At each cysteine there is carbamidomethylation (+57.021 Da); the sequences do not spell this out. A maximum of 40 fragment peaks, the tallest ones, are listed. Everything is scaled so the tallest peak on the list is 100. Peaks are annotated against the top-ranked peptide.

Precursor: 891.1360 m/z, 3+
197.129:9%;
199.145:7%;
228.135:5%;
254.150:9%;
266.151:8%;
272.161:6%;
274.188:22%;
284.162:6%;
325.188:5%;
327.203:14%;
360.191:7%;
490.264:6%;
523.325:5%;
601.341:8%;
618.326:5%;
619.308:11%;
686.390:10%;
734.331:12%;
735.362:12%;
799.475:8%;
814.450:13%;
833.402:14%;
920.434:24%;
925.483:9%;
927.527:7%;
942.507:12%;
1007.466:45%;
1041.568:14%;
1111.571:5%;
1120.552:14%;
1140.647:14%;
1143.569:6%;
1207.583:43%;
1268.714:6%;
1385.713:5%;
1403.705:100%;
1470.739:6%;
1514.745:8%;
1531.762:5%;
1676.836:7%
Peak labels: y2 = 274.188; y4 = 490.264; y5 = 619.308; y6 = 734.331; y7 = 833.402; y8 = 920.434; y9 = 1007.466; y10 = 1120.552; y11 = 1207.583; y13 = 1403.705; y14 = 1531.762; b2 = 199.145; b3 = 327.203; b5 = 523.325; b6 = 686.390; b7 = 799.475; b8 = 927.527; b9 = 1041.568; b10 = 1140.647; b11 = 1268.714; y14-17 = 1514.745; int. PV = 197.129; int. VQ = 228.135; int. PVS-18 = 266.151; int. PVS = 284.162; int. VQP = 325.188; int. PVY = 360.191; int. PVYLQ = 601.341
Possible sequences:
1) VVQPVYLQNVQPVSLSSVDETDVR [0.99]
PTMs: none
Formula: C117H191N31O40
Precursor mass error: -0.1 ppm
Intensity explained: 82%
Backbone bonds with an ion: 18 of 23
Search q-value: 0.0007
Observed mass: 2670.386 Da
Order not fixed by the main ion series: P4-V5, P12-V13, T21-D22, V23-R24

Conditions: The sample derives from Danio rerio. Conditions of this sample: material: regenerating mandible tissue. Proteins were digested with trypsin. The instrument in this experiment was Q Exactive HF. These are deconvoluted peaks, so an ion of higher charge, the precursor included, can appear at its 1+ m/z.